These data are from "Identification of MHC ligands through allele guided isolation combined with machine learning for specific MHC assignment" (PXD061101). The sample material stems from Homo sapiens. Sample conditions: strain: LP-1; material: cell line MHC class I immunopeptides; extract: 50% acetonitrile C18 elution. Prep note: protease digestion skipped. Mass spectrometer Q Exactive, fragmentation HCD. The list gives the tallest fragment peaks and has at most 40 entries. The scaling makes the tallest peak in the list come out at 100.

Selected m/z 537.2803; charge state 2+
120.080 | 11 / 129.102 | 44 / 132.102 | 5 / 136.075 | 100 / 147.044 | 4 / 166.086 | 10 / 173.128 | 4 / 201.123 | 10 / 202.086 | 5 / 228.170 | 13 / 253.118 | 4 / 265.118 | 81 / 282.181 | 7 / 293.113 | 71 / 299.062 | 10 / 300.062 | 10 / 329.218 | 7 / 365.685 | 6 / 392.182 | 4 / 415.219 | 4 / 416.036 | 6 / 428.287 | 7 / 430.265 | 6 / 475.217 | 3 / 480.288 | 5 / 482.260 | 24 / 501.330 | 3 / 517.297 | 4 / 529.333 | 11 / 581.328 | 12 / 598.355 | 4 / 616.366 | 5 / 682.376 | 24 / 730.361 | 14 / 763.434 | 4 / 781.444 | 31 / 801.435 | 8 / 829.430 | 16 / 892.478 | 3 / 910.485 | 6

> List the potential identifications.
YEVTVKTSF
Confidence: 99%
Other candidates: n/a

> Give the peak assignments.
  120.080 imm. F
  136.075 imm. Y
  166.086 y1
  173.128 int(VT-CO)
  201.123 int(VT)
  228.170 int(VK)
  253.118 y2
  265.118 a2
  293.113 b2
  329.218 int(TVK)
  392.182 b3
  428.287 int(VTVK)
  430.265 int(TVKT)
  475.217 b4-H2O
  482.260 y4
  581.328 y5
  682.376 y6
  763.434 y7-H2O
  781.444 y7
  892.478 y8-H2O
  910.485 y8

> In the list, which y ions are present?
y1, y2, y4, y5, y6, y7 and y8.